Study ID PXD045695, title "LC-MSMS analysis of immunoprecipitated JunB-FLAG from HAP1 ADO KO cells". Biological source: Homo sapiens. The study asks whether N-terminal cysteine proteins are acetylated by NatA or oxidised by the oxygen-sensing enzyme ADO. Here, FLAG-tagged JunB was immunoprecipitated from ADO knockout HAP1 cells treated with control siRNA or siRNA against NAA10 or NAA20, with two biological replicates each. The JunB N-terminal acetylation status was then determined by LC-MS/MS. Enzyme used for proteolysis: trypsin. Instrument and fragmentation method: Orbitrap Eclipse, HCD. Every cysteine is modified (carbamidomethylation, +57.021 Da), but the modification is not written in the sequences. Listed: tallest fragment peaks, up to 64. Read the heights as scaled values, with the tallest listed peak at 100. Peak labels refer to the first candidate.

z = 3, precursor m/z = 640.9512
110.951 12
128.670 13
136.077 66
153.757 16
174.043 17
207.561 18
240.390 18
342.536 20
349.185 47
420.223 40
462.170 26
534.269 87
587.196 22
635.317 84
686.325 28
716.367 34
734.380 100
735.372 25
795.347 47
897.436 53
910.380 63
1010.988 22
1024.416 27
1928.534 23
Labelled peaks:
imm. Y 136.077
y3 349.185
y4 420.223
y5 534.269
y6 635.317
b6-H2O 716.367
b6 734.380
y7 795.347
b7 897.436
y8 910.380
y9 1024.416
Best match: KDFETLYNDCTNASSR [very strong, 99%]
Mods: only the fixed ones
Elemental formula: C79H121N23O31S
Calculated monoisotopic mass: 1919.8320 Da
Backbone bonds with an ion: 8 of 15
Species: Homo sapiens
Neutral mass: 1919.832 Da
Stretches of unproven order: K1-L6, S14-R16